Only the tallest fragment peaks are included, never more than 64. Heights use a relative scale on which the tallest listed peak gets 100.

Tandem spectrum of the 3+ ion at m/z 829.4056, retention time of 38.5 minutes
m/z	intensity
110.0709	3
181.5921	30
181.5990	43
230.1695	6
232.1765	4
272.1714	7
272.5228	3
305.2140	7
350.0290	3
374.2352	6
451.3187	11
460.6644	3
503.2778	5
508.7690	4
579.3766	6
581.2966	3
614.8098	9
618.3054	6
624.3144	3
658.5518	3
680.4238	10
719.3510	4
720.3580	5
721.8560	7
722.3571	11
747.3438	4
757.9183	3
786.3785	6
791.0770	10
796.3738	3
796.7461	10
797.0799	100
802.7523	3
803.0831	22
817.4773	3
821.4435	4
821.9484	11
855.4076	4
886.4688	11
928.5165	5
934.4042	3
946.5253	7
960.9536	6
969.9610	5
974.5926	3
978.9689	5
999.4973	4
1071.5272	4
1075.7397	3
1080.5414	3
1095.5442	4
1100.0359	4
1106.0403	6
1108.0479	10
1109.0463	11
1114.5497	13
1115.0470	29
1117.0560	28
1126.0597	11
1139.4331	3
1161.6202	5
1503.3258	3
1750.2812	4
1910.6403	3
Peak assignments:
110.0709: imm. H
305.2140: cleaved tag
451.3187: y_1
503.2778: b_2-H3PO4
508.7690: b_6-H3PO4++
579.3766: y_2
614.8098: b_8-H3PO4++
618.3054: b_3-H3PO4
680.4238: y_3
721.8560: b_10-H3PO4++
722.3571: b_10-H3PO4++ M+1
747.3438: b_4-H3PO4
786.3785: b_11-H3PO4++
796.7461: prec-H3PO4+++
817.4773: y_4
821.4435: y_11++
928.5165: y_5-H2O
946.5253: y_5
Candidate: (+304.21)-S(+79.97)EDELRPDVDEHTQK(+304.21)
Chance of being right: 99%
Competing matches: none found
Modified residues: a TMTpro tag on the N-terminus, phosphorylation on S1 and a TMTpro tag on K15; Elemental formula: C89[13C]14H167N24[15N]4O40P; Calculated mass: 2485.1983 Da; Error: -1.3 ppm; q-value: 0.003

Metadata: Origin (species): Mus musculus. The proteins had been digested by trypsin. Fragmentation: HCD.